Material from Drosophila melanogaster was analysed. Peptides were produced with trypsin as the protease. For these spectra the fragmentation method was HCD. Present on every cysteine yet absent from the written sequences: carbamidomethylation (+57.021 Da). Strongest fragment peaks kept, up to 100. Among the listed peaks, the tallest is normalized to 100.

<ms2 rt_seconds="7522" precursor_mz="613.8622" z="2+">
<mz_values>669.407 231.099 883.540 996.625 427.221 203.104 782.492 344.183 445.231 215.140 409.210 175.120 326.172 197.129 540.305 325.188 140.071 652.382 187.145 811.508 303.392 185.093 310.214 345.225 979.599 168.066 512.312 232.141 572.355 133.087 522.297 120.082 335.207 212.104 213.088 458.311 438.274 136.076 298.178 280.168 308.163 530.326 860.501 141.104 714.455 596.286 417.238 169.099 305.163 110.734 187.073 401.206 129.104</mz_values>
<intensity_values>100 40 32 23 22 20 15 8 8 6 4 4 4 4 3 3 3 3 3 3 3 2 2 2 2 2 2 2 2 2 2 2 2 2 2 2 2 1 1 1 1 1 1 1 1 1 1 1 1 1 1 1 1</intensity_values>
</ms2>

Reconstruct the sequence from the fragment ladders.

The precursor is at m/z 613.8622, its charge is 2+, and its neutral mass is 1225.710 Da.

y ions in order from the C-terminus, measured from water plus a proton (19.018):
y1 175.120: +156.102 = R
y2 232.141: +57.021 = G
y3 345.225: +113.084 = L/I
y4 458.311: +113.086 = L/I
y5 572.355: +114.044 = N
y6 669.407: +97.052 = P
y7 782.492: +113.085 = L/I
y8 883.540: +101.048 = T
y9 996.625: +113.085 = L/I
From the final y ion to the whole peptide (MH+): 230.09 = a mass that would fit E + T, or M + V

The b series is read from the N-terminus and starts from a proton (1.007):
b2 231.099: +230.092 = a mass that would fit E + T, or M + V
b3 344.183: +113.084 = L/I
b4 445.231: +101.048 = T

These singly charged ions give only part of the sequence: [230.092]LTLPNLLGR. L is written for L/I.

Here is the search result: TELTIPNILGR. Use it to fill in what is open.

Gap 230.092 -> TE (230.090)
Whole peptide: calculated 1225.703 Da, measured 1225.710.

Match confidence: 99%
Ion assignments:
669.41 y6
231.10 b2
883.54 y8
996.63 y9
427.22 b4-H2O
203.10 a2
782.49 y7
344.18 b3
445.23 b4
215.14 int(LT)
175.12 y1
326.17 b3-H2O
197.13 int(LT-H2O)
540.31 b5-H2O
325.19 int(IPN)
652.38 y6-NH3
187.15 int(LT-CO)
345.23 y3
979.60 y9-NH3
232.14 y2
572.36 y5
335.21 y6^2
212.10 int(PN)
213.09 b2-H2O
458.31 y4
438.27 int(IPNI)
417.24 a4